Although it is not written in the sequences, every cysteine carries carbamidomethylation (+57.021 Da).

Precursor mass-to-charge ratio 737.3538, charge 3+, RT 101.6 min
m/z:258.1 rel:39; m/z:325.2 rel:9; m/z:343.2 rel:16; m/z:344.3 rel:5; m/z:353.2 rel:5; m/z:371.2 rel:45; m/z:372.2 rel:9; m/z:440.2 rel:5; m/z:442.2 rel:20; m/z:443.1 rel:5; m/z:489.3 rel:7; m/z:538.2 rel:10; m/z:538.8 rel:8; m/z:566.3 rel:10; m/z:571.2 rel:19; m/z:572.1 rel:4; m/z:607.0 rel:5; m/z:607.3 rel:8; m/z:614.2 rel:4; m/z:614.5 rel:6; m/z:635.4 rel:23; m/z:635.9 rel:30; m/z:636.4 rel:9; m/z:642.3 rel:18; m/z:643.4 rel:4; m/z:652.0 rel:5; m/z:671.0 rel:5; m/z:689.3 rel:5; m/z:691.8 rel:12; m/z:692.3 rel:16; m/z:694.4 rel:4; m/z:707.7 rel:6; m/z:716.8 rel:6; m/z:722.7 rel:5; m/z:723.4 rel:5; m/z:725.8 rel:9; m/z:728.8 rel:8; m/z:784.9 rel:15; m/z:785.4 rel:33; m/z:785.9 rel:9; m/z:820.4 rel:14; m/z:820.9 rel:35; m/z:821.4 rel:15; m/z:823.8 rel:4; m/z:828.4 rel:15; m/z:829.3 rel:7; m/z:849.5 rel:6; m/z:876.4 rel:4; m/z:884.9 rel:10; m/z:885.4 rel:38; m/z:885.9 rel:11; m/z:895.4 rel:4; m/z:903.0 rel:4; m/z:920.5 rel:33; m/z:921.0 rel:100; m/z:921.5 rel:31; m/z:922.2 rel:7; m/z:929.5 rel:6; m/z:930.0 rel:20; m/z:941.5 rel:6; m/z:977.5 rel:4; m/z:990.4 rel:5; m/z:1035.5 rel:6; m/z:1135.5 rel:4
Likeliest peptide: [+27.9949]-GDGIAEAWLGHPVFQDKEGR
Reliability: strong
Not ruled out: none in contention
Modifications: formylation on the N-terminus
Elemental formula: C98H144N28O31
Precursor error: -7.1 ppm
Share of listed intensity explained: 47%
Bond coverage: 11 of 19
Species: Prymnesium parvum
Observed mass: 2209.040 Da
Stretches of unproven order: G1-G3, P12-V13, F14-D16, K17-R20
Fragment matches:
m/z:258.1 rel:39 ann:b(3); m/z:325.2 rel:9 ann:none; m/z:343.2 rel:16 ann:y(3)-H2O or a(4); m/z:344.3 rel:5 ann:none; m/z:353.2 rel:5 ann:b(4)-H2O; m/z:371.2 rel:45 ann:b(4); m/z:372.2 rel:9 ann:b(4)+i; m/z:440.2 rel:5 ann:y(7)²⁺; m/z:442.2 rel:20 ann:b(5); m/z:443.1 rel:5 ann:b(5)+i; m/z:489.3 rel:7 ann:y(4); m/z:538.2 rel:10 ann:y(9)²⁺; m/z:538.8 rel:8 ann:none; m/z:566.3 rel:10 ann:none; m/z:571.2 rel:19 ann:b(6); m/z:572.1 rel:4 ann:b(6)+i; m/z:607.0 rel:5 ann:none; m/z:607.3 rel:8 ann:y(10)²⁺; m/z:614.2 rel:4 ann:none; m/z:614.5 rel:6 ann:none; m/z:635.4 rel:23 ann:y(11)²⁺; m/z:635.9 rel:30 ann:none; m/z:636.4 rel:9 ann:none; m/z:642.3 rel:18 ann:b(7); m/z:643.4 rel:4 ann:b(7)+i; m/z:652.0 rel:5 ann:none; m/z:671.0 rel:5 ann:none; m/z:689.3 rel:5 ann:none; m/z:691.8 rel:12 ann:none; m/z:692.3 rel:16 ann:y(12)²⁺; m/z:694.4 rel:4 ann:none; m/z:707.7 rel:6 ann:none; m/z:716.8 rel:6 ann:none; m/z:722.7 rel:5 ann:none; m/z:723.4 rel:5 ann:none; m/z:725.8 rel:9 ann:none; m/z:728.8 rel:8 ann:none; m/z:784.9 rel:15 ann:none; m/z:785.4 rel:33 ann:y(13)²⁺; m/z:785.9 rel:9 ann:none; m/z:820.4 rel:14 ann:y(14)²⁺; m/z:820.9 rel:35 ann:none; m/z:821.4 rel:15 ann:none; m/z:823.8 rel:4 ann:none; m/z:828.4 rel:15 ann:b(8); m/z:829.3 rel:7 ann:b(8)+i; m/z:849.5 rel:6 ann:none; m/z:876.4 rel:4 ann:none; m/z:884.9 rel:10 ann:none; m/z:885.4 rel:38 ann:y(15)²⁺; m/z:885.9 rel:11 ann:none; m/z:895.4 rel:4 ann:none; m/z:903.0 rel:4 ann:none; m/z:920.5 rel:33 ann:y(16)²⁺; m/z:921.0 rel:100 ann:none; m/z:921.5 rel:31 ann:none; m/z:922.2 rel:7 ann:none; m/z:929.5 rel:6 ann:none; m/z:930.0 rel:20 ann:none; m/z:941.5 rel:6 ann:b(9); m/z:977.5 rel:4 ann:none; m/z:990.4 rel:5 ann:none; m/z:1035.5 rel:6 ann:none; m/z:1135.5 rel:4 ann:b(11)

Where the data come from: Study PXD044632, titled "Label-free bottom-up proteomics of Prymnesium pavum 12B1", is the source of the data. This sample is of Prymnesium parvum origin. Protease for the digest: trypsin. Instrument: Orbitrap Fusion (fragmentation by CID). Fragment masses are of low resolution, good to about 0.5 m/z.